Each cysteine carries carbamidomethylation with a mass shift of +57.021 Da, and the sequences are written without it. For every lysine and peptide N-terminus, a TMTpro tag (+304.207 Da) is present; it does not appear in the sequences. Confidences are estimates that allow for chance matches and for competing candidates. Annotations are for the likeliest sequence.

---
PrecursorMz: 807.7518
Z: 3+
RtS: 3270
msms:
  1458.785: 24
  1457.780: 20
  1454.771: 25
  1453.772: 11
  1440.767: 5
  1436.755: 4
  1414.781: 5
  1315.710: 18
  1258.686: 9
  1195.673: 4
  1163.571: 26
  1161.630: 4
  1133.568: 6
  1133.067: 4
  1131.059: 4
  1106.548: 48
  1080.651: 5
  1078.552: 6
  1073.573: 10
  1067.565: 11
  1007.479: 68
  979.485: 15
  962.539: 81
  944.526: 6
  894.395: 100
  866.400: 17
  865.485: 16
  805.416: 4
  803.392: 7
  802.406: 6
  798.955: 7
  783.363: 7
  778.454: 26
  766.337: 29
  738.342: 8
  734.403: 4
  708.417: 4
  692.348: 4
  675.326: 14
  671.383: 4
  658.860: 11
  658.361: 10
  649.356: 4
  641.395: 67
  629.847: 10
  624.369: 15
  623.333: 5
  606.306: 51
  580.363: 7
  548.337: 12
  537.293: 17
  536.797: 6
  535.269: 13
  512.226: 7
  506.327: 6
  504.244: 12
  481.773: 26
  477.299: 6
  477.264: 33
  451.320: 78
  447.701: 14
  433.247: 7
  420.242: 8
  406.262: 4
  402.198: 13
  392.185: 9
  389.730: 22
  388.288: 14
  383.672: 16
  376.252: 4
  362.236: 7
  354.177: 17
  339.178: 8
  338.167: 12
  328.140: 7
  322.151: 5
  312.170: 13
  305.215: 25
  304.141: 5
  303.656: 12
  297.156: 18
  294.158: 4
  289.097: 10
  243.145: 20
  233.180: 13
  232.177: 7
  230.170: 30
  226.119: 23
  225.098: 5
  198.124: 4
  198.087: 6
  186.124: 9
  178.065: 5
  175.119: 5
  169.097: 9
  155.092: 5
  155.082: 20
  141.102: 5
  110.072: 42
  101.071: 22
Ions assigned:
  894.40 b5
  962.54 y5
  451.32 y1
  1007.48 b6
  641.40 y2
  606.31 b3
  1106.55 b7
  110.07 imm H
  477.26 b2
  766.34 b4
  1163.57 b8
  778.45 y3
  481.77 y5++
  305.22 cleaved tag
  226.12 int QP
  389.73 y3++
  101.07 imm Q
  155.08 int GP
  1315.71 y9
  297.16 int PAQ
  866.40 a5
  354.18 int GPAQ
  537.29 y6-NH3++
  865.49 y4
  624.37 y2-NH3
  979.49 a6
  658.86 y9++ M+1
  658.36 y9++
  1073.57 y6-NH3
  629.85 y8++
  289.10 int CQ
  169.10 int PA
  1258.69 y8
  738.34 a4
  433.25 y4++
  362.24 b1
  328.14 int HW[Trp->Kynurenin]
  512.23 int PSHW[Trp->Kynurenin]
  944.53 y5-H2O
  1078.55 a7
  536.80 y6-H2O++
  304.14 int PSH-H2O
  141.10 int PA-CO
  322.15 int PSH
  225.10 int SH
  1414.78 y10
  649.36 y9-H2O++
  1161.63 y7
  198.12 int QP-CO
Peptide call: GDECQLVGPAQPSHW[Trp->Kynurenin]K
P(correct): 0.90
Other contenders: n/a
Error: -2.8 ppm
Explained intensity: 69%
Protein's organism: Homo sapiens
Measured neutral mass: 2420.234 Da
Order not fixed by the main ion series: A10-Q11

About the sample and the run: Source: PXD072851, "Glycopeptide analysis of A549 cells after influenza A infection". The digesting enzyme was trypsin. MS/MS fragmentation: HCD.